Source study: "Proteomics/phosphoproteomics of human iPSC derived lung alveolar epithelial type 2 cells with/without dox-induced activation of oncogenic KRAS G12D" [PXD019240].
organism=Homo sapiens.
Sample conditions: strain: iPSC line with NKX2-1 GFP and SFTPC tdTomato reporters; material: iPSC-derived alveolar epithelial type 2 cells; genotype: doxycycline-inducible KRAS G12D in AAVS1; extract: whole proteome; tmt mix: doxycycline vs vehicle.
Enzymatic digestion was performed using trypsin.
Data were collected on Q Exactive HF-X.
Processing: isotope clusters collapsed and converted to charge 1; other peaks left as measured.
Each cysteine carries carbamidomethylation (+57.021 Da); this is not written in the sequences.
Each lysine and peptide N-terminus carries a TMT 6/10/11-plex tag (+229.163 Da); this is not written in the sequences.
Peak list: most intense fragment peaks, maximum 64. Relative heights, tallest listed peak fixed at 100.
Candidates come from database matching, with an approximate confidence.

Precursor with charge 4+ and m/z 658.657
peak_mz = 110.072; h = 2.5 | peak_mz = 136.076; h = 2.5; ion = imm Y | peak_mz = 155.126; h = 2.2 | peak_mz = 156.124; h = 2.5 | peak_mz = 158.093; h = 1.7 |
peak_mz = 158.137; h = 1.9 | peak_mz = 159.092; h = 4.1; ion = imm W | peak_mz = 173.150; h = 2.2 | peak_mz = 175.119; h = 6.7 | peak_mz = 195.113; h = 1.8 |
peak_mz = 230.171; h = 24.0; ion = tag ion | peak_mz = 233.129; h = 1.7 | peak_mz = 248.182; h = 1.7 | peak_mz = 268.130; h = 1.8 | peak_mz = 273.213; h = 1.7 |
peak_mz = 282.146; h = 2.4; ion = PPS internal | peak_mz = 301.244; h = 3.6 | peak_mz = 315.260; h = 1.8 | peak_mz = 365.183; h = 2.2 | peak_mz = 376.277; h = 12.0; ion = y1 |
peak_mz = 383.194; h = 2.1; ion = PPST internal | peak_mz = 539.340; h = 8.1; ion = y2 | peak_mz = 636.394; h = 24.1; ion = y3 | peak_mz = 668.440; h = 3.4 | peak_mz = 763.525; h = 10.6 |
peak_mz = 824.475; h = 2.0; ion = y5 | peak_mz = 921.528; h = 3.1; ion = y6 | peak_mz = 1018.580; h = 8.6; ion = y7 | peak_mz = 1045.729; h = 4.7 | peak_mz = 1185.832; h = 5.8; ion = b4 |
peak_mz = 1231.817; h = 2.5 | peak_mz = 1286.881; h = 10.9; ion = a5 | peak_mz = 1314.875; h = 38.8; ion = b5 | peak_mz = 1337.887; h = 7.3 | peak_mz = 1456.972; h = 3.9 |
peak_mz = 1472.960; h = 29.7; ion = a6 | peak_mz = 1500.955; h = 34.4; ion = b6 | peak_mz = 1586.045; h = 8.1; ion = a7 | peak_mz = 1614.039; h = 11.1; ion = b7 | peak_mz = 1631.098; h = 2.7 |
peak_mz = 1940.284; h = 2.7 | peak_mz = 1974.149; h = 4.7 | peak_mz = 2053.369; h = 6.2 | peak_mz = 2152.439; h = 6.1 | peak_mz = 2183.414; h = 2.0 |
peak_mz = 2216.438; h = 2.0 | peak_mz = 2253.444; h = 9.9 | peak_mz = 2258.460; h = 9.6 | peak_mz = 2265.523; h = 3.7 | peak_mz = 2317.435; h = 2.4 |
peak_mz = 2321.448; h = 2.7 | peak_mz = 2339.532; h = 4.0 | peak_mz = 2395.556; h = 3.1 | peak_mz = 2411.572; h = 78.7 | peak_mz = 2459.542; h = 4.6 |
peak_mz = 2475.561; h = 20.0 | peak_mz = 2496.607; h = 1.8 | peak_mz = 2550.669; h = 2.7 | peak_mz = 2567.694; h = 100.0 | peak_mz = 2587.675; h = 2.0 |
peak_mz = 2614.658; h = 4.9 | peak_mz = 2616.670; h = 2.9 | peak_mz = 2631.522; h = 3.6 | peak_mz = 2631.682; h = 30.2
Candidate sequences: {"KKIQEWIPPSTPYK": "confident"}
Bond coverage: 9 of 13 | Protein's organism: Homo sapiens | Precursor neutral mass: 2630.599 Da